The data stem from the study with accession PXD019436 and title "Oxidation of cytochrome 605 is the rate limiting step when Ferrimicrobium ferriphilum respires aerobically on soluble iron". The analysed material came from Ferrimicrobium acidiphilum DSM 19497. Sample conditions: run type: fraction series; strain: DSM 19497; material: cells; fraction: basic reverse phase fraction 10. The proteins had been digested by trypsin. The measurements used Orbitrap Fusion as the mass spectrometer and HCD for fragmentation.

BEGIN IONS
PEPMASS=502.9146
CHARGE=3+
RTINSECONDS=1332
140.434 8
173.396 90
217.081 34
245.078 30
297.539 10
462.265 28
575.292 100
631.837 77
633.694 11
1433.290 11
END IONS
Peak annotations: 462.265 (y(4)); 575.292 (y(10)++); 631.837 (y(11)++); 245.078 (b(2)); 217.081 (a(2))
Peptide call: DELSEEDKVTVSR (prob. 90%)
Modifications: none
Theoretical neutral mass: 1505.7209 Da
Error: +0.7 ppm
Cleavages seen: 3 of 12
Protein: ATP synthase subunit beta (atpD1, A0A0D8FYN2)
Protein positions: 401-413
Species: Ferrimicrobium acidiphilum
Precursor neutral mass: 1505.722 Da
Specificity: one end was not made by the enzyme
Residues the ladder does not order: D1-E2, S4-V9, T10-R13